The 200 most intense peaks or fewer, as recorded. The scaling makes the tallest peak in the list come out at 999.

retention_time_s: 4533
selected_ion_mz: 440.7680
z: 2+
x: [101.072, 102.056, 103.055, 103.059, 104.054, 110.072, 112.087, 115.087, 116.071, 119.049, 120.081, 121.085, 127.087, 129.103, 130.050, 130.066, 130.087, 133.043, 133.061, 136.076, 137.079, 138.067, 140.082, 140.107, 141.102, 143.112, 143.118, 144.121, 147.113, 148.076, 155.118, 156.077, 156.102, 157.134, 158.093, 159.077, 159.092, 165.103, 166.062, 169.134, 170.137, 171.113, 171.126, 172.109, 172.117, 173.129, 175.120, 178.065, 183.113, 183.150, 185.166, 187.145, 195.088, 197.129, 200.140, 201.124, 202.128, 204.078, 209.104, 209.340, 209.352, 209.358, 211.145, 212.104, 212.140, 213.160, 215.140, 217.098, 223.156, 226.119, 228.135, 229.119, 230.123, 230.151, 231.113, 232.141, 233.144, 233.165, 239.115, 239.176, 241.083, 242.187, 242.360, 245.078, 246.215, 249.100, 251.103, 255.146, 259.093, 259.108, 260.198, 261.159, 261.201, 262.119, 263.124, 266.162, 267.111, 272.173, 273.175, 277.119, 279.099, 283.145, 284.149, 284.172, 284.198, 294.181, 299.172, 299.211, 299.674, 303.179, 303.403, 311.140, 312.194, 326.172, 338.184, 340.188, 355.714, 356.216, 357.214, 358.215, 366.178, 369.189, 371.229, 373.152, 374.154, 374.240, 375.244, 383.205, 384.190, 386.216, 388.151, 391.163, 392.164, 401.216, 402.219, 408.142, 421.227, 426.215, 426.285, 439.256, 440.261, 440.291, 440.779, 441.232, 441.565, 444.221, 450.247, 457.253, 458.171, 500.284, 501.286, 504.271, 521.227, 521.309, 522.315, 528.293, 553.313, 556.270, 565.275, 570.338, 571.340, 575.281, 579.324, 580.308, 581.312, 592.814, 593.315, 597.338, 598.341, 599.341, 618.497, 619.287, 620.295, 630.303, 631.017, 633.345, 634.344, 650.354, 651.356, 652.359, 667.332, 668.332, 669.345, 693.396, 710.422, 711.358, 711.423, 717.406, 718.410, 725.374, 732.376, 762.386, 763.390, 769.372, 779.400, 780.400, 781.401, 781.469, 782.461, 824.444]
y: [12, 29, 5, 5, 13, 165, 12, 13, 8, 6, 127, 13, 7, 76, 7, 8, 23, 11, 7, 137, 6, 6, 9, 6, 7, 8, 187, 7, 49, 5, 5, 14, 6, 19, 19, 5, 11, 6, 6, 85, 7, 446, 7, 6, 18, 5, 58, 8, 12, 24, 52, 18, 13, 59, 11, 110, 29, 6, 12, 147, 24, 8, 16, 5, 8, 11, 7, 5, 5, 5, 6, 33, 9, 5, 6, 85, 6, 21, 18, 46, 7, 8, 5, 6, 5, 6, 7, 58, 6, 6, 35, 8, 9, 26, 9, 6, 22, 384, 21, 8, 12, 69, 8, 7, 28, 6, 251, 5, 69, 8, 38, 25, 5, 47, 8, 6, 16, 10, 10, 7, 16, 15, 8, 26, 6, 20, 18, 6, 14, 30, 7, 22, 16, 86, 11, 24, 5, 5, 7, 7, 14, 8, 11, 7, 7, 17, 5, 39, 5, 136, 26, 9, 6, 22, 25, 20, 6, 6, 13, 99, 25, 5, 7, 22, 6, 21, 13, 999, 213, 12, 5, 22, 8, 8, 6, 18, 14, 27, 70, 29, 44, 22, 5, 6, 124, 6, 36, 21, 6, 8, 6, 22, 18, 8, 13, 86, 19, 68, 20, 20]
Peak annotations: 175.120 -> y1 +R, 272.173 -> y2 +P, 401.216 -> y3 +E, 500.284 -> y4 +V, 597.338 -> y5 +P, 299.172 -> y5++, 710.422 -> y6 +L, 355.714 -> y6++, 171.113 -> b2 +VA, 284.198 -> b3 +L, 158.093 -> y1-NH3, 255.146 -> y2-NH3, 383.205 -> y3-H2O, 384.190 -> y3-NH3, 579.324 -> y5-H2O, 580.308 -> y5-NH3, 693.396 -> y6-NH3, 143.118 -> a2, 169.134 -> internal PV-CO, 183.150 -> internal LP-CO, 197.129 -> internal PV, 201.124 -> internal VE-CO, 211.145 -> internal LP, 229.119 -> internal VE, 326.172 -> internal PVE, 439.256 -> internal LPVE, 102.056 -> imm. E, 112.087 -> imm. R-NH3, 103.059 -> imm. E isotope, 144.121 -> a2 isotope, 170.137 -> internal PV-CO isotope, 172.117 -> b2 isotope, 202.128 -> internal VE-CO isotope, 230.123 -> internal VE isotope, 273.175 -> y2 isotope, 299.674 -> y5++ isotope, 356.216 -> y6++ isotope, 402.219 -> y3 isotope, 501.286 -> y4 isotope, 581.312 -> y5-NH3 isotope, 598.341 -> y5 isotope, 599.341 -> y5 2nd isotope, 711.423 -> y6 isotope
Peptide: VALPVEPR, probability 99%
Chemical formula: C40H69N11O11
Precursor error: +4.1 ppm
Share of listed intensity explained: 56%
Bonds covered: 6 of 7
Precursor neutral mass: 879.521 Da
Order not fixed by the main ion series: V1-A2

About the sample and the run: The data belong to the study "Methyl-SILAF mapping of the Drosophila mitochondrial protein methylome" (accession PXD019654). The analysed material came from Drosophila melanogaster. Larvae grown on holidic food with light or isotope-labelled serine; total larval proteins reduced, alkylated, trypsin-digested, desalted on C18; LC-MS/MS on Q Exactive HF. Proteins were cut into peptides with trypsin. Tandem mass spectra were obtained by HCD.